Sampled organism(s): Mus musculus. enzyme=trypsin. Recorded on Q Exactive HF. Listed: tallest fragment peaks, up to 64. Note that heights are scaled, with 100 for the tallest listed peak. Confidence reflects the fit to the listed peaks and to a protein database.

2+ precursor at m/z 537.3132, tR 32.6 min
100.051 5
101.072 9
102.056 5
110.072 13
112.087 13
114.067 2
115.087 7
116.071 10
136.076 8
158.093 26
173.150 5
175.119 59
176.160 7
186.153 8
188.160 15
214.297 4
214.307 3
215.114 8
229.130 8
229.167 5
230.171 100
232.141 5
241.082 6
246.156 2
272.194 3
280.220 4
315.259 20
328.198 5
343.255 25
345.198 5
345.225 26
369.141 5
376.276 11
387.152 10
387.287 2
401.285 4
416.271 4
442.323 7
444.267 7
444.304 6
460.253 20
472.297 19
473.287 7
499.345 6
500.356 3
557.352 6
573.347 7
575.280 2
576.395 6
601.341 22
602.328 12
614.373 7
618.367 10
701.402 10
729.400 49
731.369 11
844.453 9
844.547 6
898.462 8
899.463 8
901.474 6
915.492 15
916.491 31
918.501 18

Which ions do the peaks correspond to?
175.119 y1 +R, 232.141 y2 +G, 345.225 y3 +L, 473.287 y4 +Q, 602.328 y5 +E, 731.369 y6 +E, 343.255 b1 +[TMT6plex]-L, 472.297 b2 +E, 601.341 b3 +E, 729.400 b4 +Q, 158.093 y1-NH3, 215.114 y2-NH3, 328.198 y3-NH3, 315.259 a1, 444.304 a2, 573.347 a3, 701.402 a4, 369.141 int EEQ-H2O, 387.152 int EEQ, 101.072 Q immonium, 102.056 E immonium, 112.087 R-NH3 immonium, 230.171 tag ion

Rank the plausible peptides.
[TMT6plex]-LEEQLGR
Match probability: 0.99